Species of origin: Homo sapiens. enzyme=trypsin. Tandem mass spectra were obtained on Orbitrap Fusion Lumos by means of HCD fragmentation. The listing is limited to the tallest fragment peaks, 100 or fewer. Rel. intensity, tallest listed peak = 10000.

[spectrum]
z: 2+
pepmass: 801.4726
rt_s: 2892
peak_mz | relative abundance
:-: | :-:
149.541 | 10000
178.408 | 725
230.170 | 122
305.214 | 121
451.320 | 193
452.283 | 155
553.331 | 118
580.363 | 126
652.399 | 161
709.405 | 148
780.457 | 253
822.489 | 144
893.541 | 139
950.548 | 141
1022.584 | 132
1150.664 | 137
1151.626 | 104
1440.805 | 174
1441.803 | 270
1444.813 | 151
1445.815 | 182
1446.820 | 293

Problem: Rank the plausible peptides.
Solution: (+304.21)-FTVQIEEK(+304.21)
Posterior probability: 0.90

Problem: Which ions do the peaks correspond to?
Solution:
  451.320 y1
  580.363 y2
  709.405 y3
  822.489 y4
  950.548 y5
  1150.664 y7
  452.283 b1
  553.331 b2
  652.399 b3
  780.457 b4
  893.541 b5
  1022.584 b6
  1151.626 b7
  305.214 intact tag

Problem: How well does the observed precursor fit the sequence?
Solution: Using the theoretical m/z of 801.4734, one obtains an error of -0.9 ppm.

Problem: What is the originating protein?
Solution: Intermembrane lipid transfer protein VPS13D (VPS13D, Q5THJ4), residues 3937 to 3944.

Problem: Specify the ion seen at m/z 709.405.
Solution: m/z 709.405 represents y3, namely the last 3 residues (EEK), charge 1+.

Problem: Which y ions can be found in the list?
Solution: y1, y2, y3, y4, y5 and y7.